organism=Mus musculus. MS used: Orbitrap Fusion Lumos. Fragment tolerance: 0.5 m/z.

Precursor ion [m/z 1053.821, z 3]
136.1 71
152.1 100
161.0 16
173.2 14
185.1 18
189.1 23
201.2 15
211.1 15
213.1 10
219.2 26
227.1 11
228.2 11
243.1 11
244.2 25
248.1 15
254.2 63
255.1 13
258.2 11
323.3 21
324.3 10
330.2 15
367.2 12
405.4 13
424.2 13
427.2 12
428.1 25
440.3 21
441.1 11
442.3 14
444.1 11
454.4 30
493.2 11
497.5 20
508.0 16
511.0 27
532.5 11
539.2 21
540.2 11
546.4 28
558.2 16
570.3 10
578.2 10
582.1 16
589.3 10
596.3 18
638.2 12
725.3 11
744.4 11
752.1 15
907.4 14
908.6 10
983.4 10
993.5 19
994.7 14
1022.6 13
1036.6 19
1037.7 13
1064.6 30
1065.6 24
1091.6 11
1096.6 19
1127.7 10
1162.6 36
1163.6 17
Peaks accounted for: none
First choice: no peptide assigned